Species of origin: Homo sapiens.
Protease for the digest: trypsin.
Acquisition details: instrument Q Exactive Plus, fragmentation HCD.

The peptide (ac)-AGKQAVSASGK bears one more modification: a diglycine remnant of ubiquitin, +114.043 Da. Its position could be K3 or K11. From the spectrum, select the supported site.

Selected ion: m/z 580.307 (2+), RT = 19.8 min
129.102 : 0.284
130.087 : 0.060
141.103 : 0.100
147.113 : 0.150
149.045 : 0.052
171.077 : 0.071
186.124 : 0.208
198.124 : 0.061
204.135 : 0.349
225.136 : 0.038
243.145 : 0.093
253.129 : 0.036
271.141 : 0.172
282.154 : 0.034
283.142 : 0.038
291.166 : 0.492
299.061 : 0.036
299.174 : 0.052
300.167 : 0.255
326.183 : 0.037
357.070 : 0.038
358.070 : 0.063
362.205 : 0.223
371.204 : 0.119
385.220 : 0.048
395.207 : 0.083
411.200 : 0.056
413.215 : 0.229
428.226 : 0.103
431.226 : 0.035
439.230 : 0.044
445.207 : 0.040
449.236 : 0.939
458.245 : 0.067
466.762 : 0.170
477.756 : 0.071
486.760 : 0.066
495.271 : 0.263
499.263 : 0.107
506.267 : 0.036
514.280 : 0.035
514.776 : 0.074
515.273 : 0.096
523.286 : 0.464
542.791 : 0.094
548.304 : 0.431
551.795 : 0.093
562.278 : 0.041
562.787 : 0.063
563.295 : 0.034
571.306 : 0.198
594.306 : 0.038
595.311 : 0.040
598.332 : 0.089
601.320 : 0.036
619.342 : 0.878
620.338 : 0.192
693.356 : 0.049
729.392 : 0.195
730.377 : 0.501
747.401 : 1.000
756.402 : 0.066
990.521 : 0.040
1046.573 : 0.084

The site is K3, and the peptide is written (ac)-AGK(gg)QAVSASGK. It is K3, and not K11, that fits y5 at 449.236, y7 at 619.342 and y8 at 747.401.

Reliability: 0.99
Matched peaks: 129.102 is y1-18, 130.087 is y1-17, 147.113 is y1, 171.077 is b2, 186.124 is y2-18, 204.135 is y2, 291.166 is y3, 299.174 is int QAV, 300.167 is int GK(gg), 362.205 is y4, 371.204 is int K(gg)Q, 385.220 is a3, 395.207 is b3-18, 413.215 is b3, 428.226 is int GK(gg)Q, 431.226 is y5-18, 449.236 is y5, 486.760 is y9-17(2+), 495.271 is y9(2+), 499.263 is int GK(gg)QA, 514.776 is y10-18(2+), 515.273 is y10-17(2+), 548.304 is y6, 571.306 is prec-18(2+), 594.306 is b5-18, 619.342 is y7, 729.392 is y8-18, 730.377 is y8-17, 747.401 is y8